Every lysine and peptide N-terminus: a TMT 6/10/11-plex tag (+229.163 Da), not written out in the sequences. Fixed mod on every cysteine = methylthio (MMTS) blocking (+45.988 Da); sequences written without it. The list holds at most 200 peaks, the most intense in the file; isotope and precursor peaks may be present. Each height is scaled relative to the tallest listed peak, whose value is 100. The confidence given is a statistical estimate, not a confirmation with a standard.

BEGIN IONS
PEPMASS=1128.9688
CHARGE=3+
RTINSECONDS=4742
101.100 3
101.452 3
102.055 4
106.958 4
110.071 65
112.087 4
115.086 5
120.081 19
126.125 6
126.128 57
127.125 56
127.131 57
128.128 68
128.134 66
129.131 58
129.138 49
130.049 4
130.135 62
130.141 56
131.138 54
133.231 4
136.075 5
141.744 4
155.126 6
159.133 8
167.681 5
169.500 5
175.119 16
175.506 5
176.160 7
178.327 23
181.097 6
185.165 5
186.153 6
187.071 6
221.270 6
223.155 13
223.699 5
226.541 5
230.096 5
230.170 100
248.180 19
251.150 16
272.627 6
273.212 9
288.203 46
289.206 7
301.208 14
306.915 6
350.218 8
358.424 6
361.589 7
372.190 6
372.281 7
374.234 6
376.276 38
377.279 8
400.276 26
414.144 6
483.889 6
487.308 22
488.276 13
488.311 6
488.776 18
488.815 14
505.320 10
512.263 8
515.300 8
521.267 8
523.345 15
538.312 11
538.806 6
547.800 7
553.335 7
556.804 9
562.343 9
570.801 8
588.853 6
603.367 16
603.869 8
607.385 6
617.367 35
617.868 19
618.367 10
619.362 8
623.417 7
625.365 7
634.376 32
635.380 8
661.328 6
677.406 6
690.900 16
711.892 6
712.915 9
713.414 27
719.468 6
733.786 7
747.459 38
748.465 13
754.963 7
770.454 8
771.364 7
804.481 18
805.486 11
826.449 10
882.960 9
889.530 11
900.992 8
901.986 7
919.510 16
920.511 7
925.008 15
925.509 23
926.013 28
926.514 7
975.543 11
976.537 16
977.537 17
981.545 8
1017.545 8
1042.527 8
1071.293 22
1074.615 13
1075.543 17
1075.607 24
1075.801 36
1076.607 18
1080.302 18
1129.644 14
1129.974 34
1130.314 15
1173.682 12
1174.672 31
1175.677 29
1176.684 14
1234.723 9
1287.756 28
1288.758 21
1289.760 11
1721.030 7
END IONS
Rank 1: AVSFIGNGVVIHLPGLFEEAEKNEK
Estimated confidence: 0.90
Formula: C147[13C]12H253N34[15N]3O43
Calculated monoisotopic mass: 3383.9062 Da
Error: -6.4 ppm
Backbone bonds with an ion: 17 of 24
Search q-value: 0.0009
Taxon: Mus musculus
Observed mass: 3383.885 Da
Stretches of unproven order: N7-G8, I11-H12, P14-E19
What each peak is: 376.276 = y1 | 505.320 = y2 | 619.362 = y3 | 488.815 = y4²⁺ | 553.335 = y5²⁺ | 588.853 = y6²⁺ | 925.008 = y12²⁺ | 981.545 = y13²⁺ | 301.208 = b1 | 400.276 = b2 | 487.308 = b3 | 634.376 = b4 | 747.459 = b5 | 804.481 = b6 | 975.543 = b8 | 1074.615 = b9 | 1173.682 = b10 | 273.212 = a1 | 372.281 = a2 | 719.468 = a5 | 350.218 = int VIH | 102.055 = E immonium | 110.071 = H immonium | 120.081 = F immonium | 230.170 = whole tag | 126.125 = tag reporter | 126.128 = tag reporter | 127.125 = tag reporter | 127.131 = tag reporter | 128.128 = tag reporter | 128.134 = tag reporter | 129.131 = tag reporter | 129.138 = tag reporter | 130.135 = tag reporter | 130.141 = tag reporter | 131.138 = tag reporter | 377.279 = y1+i | 488.311 = b3+i | 635.380 = b4+i | 748.465 = b5+i | 805.486 = b6+i | 925.509 = y12²⁺+i | 926.013 = y12²⁺+2i | 926.514 = y12²⁺+3i

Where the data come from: Organism(s): Mus musculus. Sample details: strain: C57BL/6J; material: quadriceps muscle; extract: TiO2 phosphopeptide enrichment (acetyl-lysine flow-through); sex: male; mixed groups: young, aged, aged + Corylin, pooled reference. The protein sample was treated with trypsin for digestion. Instrument of acquisition: Orbitrap Fusion Lumos.